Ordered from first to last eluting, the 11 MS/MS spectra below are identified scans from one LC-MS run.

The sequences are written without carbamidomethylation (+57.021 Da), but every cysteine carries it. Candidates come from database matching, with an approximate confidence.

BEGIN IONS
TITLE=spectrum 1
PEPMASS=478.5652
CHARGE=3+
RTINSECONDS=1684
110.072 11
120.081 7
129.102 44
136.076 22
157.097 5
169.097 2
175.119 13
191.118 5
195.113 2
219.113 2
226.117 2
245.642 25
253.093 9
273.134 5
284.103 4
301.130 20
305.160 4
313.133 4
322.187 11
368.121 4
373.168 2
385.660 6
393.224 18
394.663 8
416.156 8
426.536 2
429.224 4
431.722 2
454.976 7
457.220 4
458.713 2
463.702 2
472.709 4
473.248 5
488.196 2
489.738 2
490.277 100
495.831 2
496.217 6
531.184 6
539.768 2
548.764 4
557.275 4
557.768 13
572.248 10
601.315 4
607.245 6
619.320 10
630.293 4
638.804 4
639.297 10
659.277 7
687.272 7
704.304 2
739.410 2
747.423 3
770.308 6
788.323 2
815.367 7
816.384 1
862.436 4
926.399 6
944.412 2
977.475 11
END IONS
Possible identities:
1. GVYHDDKQ(deam)PAFR (prob. 99%)
Share of listed intensity explained: 86%
What each peak is:
m/z 110.072: immonium H
m/z 120.081: immonium F
m/z 129.102: a2+
m/z 136.076: immonium Y
m/z 157.097: b2+
m/z 169.097: int PA
m/z 175.119: y1+
m/z 191.118: int AF-CO
m/z 219.113: int AF
m/z 245.642: y4++
m/z 253.093: int HD
m/z 273.134: int YH-CO
m/z 301.130: int YH
m/z 305.160: y2-NH3+
m/z 322.187: y2+
m/z 368.121: int HDD
m/z 393.224: y3+
m/z 416.156: int YHD
m/z 426.536: y10+++
m/z 429.224: a4+
m/z 431.722: y7++
m/z 457.220: b4+
m/z 463.702: b8-H2O++
m/z 472.709: b8++
m/z 473.248: y4-NH3+
m/z 488.196: int DDKQ(deam)
m/z 490.277: y4+
m/z 496.217: int HDDK
m/z 531.184: int YHDD
m/z 548.764: y9-H2O++
m/z 557.768: y9++
m/z 572.248: b5+
m/z 619.320: y5+
m/z 630.293: b11++
m/z 639.297: y10++
m/z 659.277: a6+
m/z 687.272: b6+
m/z 747.423: y6+
m/z 815.367: b7+
m/z 862.436: y7+
m/z 926.399: b8-H2O+
m/z 944.412: b8+
m/z 977.475: y8+

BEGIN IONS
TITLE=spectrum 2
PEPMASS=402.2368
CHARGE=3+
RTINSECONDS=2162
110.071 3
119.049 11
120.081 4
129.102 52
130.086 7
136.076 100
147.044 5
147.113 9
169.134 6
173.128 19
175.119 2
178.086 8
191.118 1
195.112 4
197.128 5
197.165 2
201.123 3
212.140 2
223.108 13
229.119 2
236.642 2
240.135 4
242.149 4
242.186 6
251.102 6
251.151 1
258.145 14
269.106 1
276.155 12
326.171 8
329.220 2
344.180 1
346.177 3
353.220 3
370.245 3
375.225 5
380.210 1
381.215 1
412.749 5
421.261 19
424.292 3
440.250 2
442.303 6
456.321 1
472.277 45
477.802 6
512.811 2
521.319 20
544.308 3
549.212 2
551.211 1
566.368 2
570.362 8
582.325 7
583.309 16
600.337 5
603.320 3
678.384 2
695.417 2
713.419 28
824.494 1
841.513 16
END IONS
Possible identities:
1. YSLKIQPVEK (prob. 99%)
Share of listed intensity explained: 84%
What each peak is:
m/z 129.102: y1-H2O+
m/z 130.086: y1-NH3+
m/z 136.076: immonium Y
m/z 147.113: y1+
m/z 169.134: int PV-CO
m/z 173.128: int SL-CO
m/z 197.128: int PV
m/z 201.123: int SL
m/z 223.108: a2+
m/z 229.119: int VE
m/z 236.642: y4++
m/z 242.149: int IQ
m/z 242.186: int LK
m/z 251.102: b2+
m/z 258.145: y2-H2O+
m/z 276.155: y2+
m/z 326.171: int PVE
m/z 329.220: int SLK
m/z 346.177: b3-H2O+
m/z 370.245: int KIQ
m/z 375.225: y3+
m/z 412.749: y7-NH3++
m/z 421.261: y7++
m/z 442.303: int SLKI
m/z 472.277: y4+
m/z 477.802: y8++
m/z 512.811: y9-NH3++
m/z 521.319: y9++
m/z 582.325: y5-H2O+
m/z 583.309: y5-NH3+
m/z 600.337: y5+
m/z 713.419: y6+
m/z 824.494: y7-NH3+
m/z 841.513: y7+

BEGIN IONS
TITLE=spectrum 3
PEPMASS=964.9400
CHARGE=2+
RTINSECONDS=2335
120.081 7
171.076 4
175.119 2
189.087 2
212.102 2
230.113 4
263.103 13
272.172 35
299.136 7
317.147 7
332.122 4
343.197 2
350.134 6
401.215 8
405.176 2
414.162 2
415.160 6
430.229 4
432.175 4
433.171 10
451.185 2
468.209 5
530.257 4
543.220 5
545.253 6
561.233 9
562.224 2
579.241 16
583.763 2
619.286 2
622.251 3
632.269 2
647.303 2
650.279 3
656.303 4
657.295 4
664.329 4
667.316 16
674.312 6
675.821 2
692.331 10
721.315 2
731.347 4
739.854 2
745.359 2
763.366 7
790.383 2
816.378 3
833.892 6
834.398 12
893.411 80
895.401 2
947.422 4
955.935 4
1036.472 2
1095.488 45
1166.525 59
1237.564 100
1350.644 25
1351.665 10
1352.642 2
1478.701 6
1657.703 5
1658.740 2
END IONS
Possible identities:
1. FN(deam)STQIAAMAPEHEEPR (prob. 99%)
Share of listed intensity explained: 90%
What each peak is:
m/z 120.081: immonium F
m/z 171.076: int ST-H2O
m/z 175.119: y1+
m/z 189.087: int ST
m/z 212.102: int TQ-H2O
m/z 230.113: int TQ
m/z 263.103: b2+
m/z 272.172: y2+
m/z 299.136: int STQ-H2O
m/z 317.147: int STQ
m/z 332.122: b3-H2O+
m/z 343.197: int TQI
m/z 350.134: b3+
m/z 401.215: y3+
m/z 430.229: int STQI
m/z 432.175: int N(deam)STQ
m/z 433.171: b4-H2O+
m/z 451.185: b4+
m/z 530.257: y4+
m/z 561.233: b5-H2O+
m/z 579.241: b5+
m/z 583.763: y10++
m/z 619.286: y11++
m/z 622.251: int PEHEE
m/z 664.329: a6+
m/z 667.316: y5+
m/z 674.312: b6-H2O+
m/z 675.821: y12++
m/z 692.331: b6+
m/z 731.347: y13-NH3++
m/z 739.854: y13++
m/z 745.359: b7-H2O+
m/z 763.366: b7+
m/z 790.383: y14++
m/z 833.892: y15++
m/z 834.398: b8+
m/z 893.411: y7+
m/z 947.422: b9-H2O+
m/z 955.935: precursor-H2O++
m/z 1036.472: b10+
m/z 1095.488: y9+
m/z 1166.525: y10+
m/z 1237.564: y11+
m/z 1350.644: y12+
m/z 1478.701: y13+
m/z 1657.703: b15+

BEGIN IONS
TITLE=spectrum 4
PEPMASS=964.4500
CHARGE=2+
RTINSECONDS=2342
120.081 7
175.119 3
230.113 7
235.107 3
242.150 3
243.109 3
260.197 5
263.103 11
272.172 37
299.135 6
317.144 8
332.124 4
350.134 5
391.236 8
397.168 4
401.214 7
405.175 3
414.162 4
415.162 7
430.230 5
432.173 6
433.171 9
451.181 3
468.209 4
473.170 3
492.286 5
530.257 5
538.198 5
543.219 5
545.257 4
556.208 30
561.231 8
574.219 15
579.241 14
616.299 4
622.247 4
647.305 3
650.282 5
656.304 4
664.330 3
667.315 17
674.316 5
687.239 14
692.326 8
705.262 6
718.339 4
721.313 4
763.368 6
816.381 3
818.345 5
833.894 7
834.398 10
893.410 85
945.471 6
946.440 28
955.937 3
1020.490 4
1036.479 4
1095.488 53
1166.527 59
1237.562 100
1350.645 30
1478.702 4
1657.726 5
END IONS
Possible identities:
1. FNSTQIAAMAPEHEEPR (prob. 99%)
Share of listed intensity explained: 70%
What each peak is:
m/z 120.081: immonium F
m/z 175.119: y1+
m/z 230.113: int TQ
m/z 242.150: int QI
m/z 272.172: y2+
m/z 299.135: int STQ-H2O
m/z 317.144: int STQ
m/z 332.124: b3-NH3+
m/z 401.214: y3+
m/z 430.230: int STQI
m/z 433.171: b4-NH3+
m/z 530.257: y4+
m/z 561.231: b5-NH3+
m/z 622.247: int PEHEE
m/z 650.282: y5-NH3+
m/z 667.315: y5+
m/z 674.316: b6-NH3+
m/z 816.381: b8-NH3+
m/z 833.894: y15++
m/z 834.398: y15++ isotope
m/z 893.410: y7+
m/z 946.440: b9-H2O+
m/z 955.937: precursor-NH3++
m/z 1095.488: y9+
m/z 1166.527: y10+
m/z 1237.562: y11+
m/z 1350.645: y12+
m/z 1478.702: y13+

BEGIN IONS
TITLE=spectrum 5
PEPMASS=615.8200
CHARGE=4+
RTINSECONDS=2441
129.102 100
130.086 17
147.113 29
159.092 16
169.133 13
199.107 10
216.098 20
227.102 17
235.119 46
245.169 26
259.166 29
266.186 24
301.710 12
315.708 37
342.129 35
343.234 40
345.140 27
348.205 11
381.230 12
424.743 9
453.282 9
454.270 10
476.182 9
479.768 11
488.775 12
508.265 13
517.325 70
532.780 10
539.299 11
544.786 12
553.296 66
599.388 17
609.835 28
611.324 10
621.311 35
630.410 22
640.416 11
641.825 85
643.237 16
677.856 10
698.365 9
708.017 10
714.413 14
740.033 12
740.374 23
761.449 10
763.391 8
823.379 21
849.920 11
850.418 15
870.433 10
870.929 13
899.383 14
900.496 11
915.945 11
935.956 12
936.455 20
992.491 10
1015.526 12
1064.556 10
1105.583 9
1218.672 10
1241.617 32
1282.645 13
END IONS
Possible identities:
1. (ac)-IKPHLMSQELPEDWDKQPVK (prob. 90%)
Share of listed intensity explained: 41%
What each peak is:
m/z 129.102: y1-H2O+
m/z 130.086: y1-NH3+
m/z 147.113: y1+
m/z 159.092: immonium W
m/z 266.186: b2-H2O+
m/z 342.129: int PED
m/z 343.234: y3+
m/z 345.140: int SQE
m/z 348.205: int PHL
m/z 453.282: y4-H2O+
m/z 454.270: y4-NH3+
m/z 476.182: int MSQE
m/z 508.265: y8++
m/z 544.786: b9-H2O++
m/z 599.388: y5+
m/z 611.324: precursor-H2O++++
m/z 621.311: y10++
m/z 643.237: int PEDWD
m/z 677.856: y11++
m/z 714.413: y6+
m/z 849.920: y14++
m/z 850.418: y14++ isotope
m/z 900.496: y7+
m/z 1015.526: y8+
m/z 1241.617: y10+

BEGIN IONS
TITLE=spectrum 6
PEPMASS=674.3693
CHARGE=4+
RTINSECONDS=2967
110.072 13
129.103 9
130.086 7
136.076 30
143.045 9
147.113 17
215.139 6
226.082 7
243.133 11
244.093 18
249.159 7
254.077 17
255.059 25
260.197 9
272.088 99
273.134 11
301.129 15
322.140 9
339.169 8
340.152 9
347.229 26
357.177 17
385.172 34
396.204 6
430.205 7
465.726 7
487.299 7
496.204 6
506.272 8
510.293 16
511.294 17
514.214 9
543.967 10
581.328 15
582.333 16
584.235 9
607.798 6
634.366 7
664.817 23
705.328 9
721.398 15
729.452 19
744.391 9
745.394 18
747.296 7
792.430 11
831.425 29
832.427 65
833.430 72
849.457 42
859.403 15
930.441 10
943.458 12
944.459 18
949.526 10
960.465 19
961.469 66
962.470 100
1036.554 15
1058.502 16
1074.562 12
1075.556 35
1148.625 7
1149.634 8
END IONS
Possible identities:
1. HYIFNPRKEPVYLSGYGVELAIK selected as M+1 (prob. 90%)
Share of listed intensity explained: 14%
What each peak is:
m/z 110.072: immonium H
m/z 129.103: y1-H2O+
m/z 130.086: y1-NH3+
m/z 136.076: immonium Y
m/z 147.113: y1+
m/z 260.197: y2+
m/z 273.134: a2+
m/z 301.129: b2+
m/z 396.204: b3-H2O+
m/z 729.452: y7+
m/z 949.526: y9+
m/z 1036.554: y10+
m/z 1149.634: y11+

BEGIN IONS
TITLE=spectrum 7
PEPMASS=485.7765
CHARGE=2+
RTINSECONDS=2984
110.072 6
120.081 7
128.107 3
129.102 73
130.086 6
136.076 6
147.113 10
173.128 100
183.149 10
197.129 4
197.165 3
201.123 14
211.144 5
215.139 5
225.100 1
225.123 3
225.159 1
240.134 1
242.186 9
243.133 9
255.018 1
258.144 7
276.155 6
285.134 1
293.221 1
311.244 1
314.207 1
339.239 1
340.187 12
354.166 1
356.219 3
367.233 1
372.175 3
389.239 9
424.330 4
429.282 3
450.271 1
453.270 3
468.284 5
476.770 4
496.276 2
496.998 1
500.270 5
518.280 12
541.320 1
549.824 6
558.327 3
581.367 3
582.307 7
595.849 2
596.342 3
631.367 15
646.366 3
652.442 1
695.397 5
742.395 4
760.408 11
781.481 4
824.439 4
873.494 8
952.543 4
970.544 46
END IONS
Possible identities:
1. PLELELQ(deam)K (prob. 99%)
Share of listed intensity explained: 54%
What each peak is:
m/z 129.102: y1-H2O+
m/z 130.086: y1-NH3+
m/z 147.113: y1+
m/z 183.149: a2+
m/z 211.144: b2+
m/z 258.144: y2-H2O+
m/z 276.155: y2+
m/z 340.187: b3+
m/z 354.166: int ELE-H2O
m/z 356.219: int LEL
m/z 372.175: int ELE
m/z 389.239: y3+
m/z 453.270: b4+
m/z 476.770: precursor-H2O++
m/z 500.270: y4-H2O+
m/z 518.280: y4+
m/z 582.307: b5+
m/z 631.367: y5+
m/z 695.397: b6+
m/z 742.395: y6-H2O+
m/z 760.408: y6+
m/z 824.439: b7+
m/z 873.494: y7+
m/z 970.544: precursor+

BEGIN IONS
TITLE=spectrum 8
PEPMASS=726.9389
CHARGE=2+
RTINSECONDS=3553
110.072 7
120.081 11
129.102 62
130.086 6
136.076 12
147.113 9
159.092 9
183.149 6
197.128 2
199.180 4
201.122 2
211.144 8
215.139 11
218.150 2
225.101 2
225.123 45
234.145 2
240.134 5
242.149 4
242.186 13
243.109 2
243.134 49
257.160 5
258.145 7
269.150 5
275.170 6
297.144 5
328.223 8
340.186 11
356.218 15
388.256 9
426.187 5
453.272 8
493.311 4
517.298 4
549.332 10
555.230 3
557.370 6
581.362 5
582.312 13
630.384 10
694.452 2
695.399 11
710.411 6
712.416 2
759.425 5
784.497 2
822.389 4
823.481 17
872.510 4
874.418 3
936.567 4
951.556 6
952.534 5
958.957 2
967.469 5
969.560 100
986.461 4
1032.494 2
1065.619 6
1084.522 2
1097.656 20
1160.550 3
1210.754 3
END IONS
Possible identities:
1. (ac)-SLLKPLELELQK (prob. 99%)
Share of listed intensity explained: 77%
What each peak is:
m/z 129.102: y1-H2O+
m/z 130.086: y1-NH3+
m/z 147.113: y1+
m/z 183.149: int PL-CO
m/z 211.144: int PL
m/z 215.139: a2+
m/z 225.123: b2-H2O+
m/z 242.149: int LQ
m/z 242.186: int LK
m/z 243.134: b2+
m/z 257.160: y2-H2O+
m/z 258.145: y2-NH3+
m/z 275.170: y2+
m/z 328.223: a3+
m/z 340.186: int PLE
m/z 356.218: b3+
m/z 388.256: y3+
m/z 453.272: int PLEL
m/z 517.298: y4+
m/z 549.332: y9++
m/z 581.362: b5+
m/z 582.312: int PLELE
m/z 630.384: y5+
m/z 694.452: b6+
m/z 695.399: int PLELEL
m/z 759.425: y6+
m/z 872.510: y7+
m/z 951.556: y8-H2O+
m/z 952.534: y8-NH3+
m/z 969.560: y8+
m/z 1065.619: b9+
m/z 1097.656: y9+

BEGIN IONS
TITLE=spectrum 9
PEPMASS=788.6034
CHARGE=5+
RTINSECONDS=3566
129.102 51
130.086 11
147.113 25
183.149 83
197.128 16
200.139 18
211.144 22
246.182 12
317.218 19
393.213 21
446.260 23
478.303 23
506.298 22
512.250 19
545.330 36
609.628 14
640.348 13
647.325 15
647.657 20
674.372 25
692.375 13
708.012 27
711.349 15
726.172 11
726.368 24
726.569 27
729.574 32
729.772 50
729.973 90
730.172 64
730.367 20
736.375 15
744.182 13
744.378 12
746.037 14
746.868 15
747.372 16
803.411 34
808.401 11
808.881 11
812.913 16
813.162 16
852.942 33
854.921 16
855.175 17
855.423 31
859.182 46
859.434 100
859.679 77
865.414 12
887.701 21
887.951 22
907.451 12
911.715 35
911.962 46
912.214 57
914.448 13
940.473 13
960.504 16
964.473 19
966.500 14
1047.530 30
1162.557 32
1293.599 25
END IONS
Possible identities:
1. (pyro)-QLAPIWDKLGETYKDHENIVIAKMDSTANEVEAVK (prob. 99%)
Share of listed intensity explained: 49%
What each peak is:
m/z 129.102: y1-H2O+
m/z 130.086: y1-NH3+
m/z 147.113: y1+
m/z 197.128: a2+
m/z 246.182: y2+
m/z 317.218: y3+
m/z 393.213: b4+
m/z 446.260: y4+
m/z 478.303: a5+
m/z 506.298: b5+
m/z 512.250: int PIWD
m/z 545.330: y5+
m/z 640.348: int PIWDK
m/z 674.372: y6+
m/z 692.375: b6+
m/z 708.012: b18+++
m/z 711.349: y13++
m/z 729.574: y32^5
m/z 729.772: y32^5 isotope
m/z 729.973: y32^5 2nd isotope
m/z 730.172: y32^5 3rd isotope
m/z 746.868: y14++
m/z 747.372: y14++ isotope
m/z 803.411: y15++
m/z 852.942: y16++
m/z 960.504: y9+
m/z 964.473: y26+++
m/z 966.500: y18++
m/z 1047.530: y10+
m/z 1162.557: y11+
m/z 1293.599: y12+

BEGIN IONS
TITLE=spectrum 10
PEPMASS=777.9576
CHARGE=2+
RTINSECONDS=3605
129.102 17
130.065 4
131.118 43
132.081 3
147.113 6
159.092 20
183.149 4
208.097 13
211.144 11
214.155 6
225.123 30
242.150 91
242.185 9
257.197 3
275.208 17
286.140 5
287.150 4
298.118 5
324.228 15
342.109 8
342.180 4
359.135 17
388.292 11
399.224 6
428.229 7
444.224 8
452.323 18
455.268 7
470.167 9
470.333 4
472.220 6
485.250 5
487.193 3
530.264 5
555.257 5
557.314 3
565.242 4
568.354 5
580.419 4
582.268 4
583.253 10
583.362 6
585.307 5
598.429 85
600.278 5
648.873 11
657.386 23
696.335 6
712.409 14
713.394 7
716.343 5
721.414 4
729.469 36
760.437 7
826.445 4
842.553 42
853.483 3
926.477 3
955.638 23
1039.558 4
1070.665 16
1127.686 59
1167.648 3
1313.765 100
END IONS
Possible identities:
1. LQWGDILMPLLKK (prob. 99%)
Share of listed intensity explained: 81%
What each peak is:
m/z 129.102: y1-H2O+
m/z 147.113: y1+
m/z 159.092: immonium W
m/z 183.149: int PL-CO
m/z 211.144: int PL
m/z 214.155: a2+
m/z 225.123: b2-NH3+
m/z 242.150: b2+
m/z 242.185: int LK
m/z 257.197: y2-H2O+
m/z 275.208: y2+
m/z 286.140: int GDI
m/z 324.228: int PLL
m/z 359.135: int WGD
m/z 388.292: y3+
m/z 399.224: int GDIL
m/z 428.229: b3+
m/z 452.323: int PLLK
m/z 455.268: int ILMP
m/z 472.220: int WGDI
m/z 485.250: b4+
m/z 487.193: int QWGD
m/z 582.268: b5-H2O+
m/z 583.253: b5-NH3+
m/z 598.429: y5+
m/z 600.278: b5+
m/z 648.873: y11-NH3++
m/z 657.386: y11++
m/z 696.335: b6-NH3+
m/z 712.409: y12-H2O++
m/z 721.414: y12++
m/z 729.469: y6+
m/z 826.445: b7+
m/z 842.553: y7+
m/z 955.638: y8+
m/z 1070.665: y9+
m/z 1127.686: y10+
m/z 1313.765: y11+

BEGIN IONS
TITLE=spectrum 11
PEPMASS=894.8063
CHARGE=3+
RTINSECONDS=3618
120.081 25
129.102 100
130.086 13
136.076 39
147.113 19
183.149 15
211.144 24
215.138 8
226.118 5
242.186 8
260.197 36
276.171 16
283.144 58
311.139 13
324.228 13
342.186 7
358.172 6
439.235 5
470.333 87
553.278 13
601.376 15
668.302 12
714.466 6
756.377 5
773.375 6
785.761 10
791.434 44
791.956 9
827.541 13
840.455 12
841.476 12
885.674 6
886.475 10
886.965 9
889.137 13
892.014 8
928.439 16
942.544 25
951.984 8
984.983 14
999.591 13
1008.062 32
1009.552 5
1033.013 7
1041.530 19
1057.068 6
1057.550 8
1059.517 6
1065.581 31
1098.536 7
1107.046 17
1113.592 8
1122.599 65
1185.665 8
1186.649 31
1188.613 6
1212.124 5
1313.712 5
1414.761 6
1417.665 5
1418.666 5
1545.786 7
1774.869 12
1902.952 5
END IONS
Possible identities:
1. YFKNDMTTVRLQWGDILMPLLK (prob. 99%)
Share of listed intensity explained: 87%
What each peak is:
m/z 120.081: immonium F
m/z 129.102: y1-H2O+
m/z 130.086: y1-NH3+
m/z 136.076: immonium Y
m/z 147.113: y1+
m/z 183.149: int PL-CO
m/z 211.144: int PL
m/z 242.186: y2-H2O+
m/z 260.197: y2+
m/z 276.171: int FK
m/z 283.144: a2+
m/z 311.139: b2+
m/z 324.228: int PLL
m/z 342.186: int LMP
m/z 358.172: int KND
m/z 439.235: b3+
m/z 470.333: y4+
m/z 553.278: b4+
m/z 601.376: y5+
m/z 668.302: b5+
m/z 714.466: y6+
m/z 791.434: y20+++
m/z 791.956: y13++
m/z 827.541: y7+
m/z 840.455: y21+++
m/z 889.137: precursor-NH3+++
m/z 892.014: y15++
m/z 928.439: b15++
m/z 942.544: y16++
m/z 984.983: b16++
m/z 999.591: y9+
m/z 1008.062: y17++
m/z 1033.013: b17-NH3++
m/z 1041.530: b17++
m/z 1057.068: y18-NH3++
m/z 1065.581: y18++
m/z 1098.536: b18-NH3++
m/z 1107.046: b18++
m/z 1113.592: y19-H2O++
m/z 1122.599: y19++
m/z 1185.665: y10+
m/z 1186.649: y20++
m/z 1212.124: b20++
m/z 1313.712: y11+

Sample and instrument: The analysed material came from Homo sapiens. Enzyme: trypsin. Precursor fragmentation: HCD.